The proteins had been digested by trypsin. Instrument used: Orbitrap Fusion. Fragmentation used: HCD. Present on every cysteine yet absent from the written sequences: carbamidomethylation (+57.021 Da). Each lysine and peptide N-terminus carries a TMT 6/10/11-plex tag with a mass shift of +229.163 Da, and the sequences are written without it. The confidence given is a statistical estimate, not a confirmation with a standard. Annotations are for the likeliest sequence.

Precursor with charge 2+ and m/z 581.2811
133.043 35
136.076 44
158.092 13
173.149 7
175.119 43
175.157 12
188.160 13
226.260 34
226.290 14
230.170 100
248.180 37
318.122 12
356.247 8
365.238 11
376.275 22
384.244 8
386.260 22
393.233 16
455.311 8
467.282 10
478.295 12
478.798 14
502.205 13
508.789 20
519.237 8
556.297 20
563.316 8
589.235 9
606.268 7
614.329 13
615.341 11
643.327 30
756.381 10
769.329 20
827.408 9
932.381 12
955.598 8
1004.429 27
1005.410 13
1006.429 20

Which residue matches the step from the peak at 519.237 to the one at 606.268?
The residue matching the gap of 87.031 is serine (S), residue mass 87.032.

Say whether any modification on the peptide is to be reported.
No modification to report.

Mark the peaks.
175.12,y1+
519.24,y4+
606.27,y5+
769.33,y6+
393.23,b1+
556.30,b2+
643.33,b3+
827.41,b5+
158.09,y1-NH3+
318.12,y2-NH3+
502.21,y4-NH3+
589.24,y5-NH3+
365.24,a1+
615.34,a3+
133.04,immonium C(cam)
136.08,immonium Y
230.17,whole tag

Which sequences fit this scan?
YYSPSCR
Conf.: 0.98

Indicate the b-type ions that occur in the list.
b1, b2, b3 and b5.

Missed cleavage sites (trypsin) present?
No missed sites.

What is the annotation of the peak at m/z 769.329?
m/z 769.329, ion y6+, the last 6 residues (YSPSCR), charge 1+.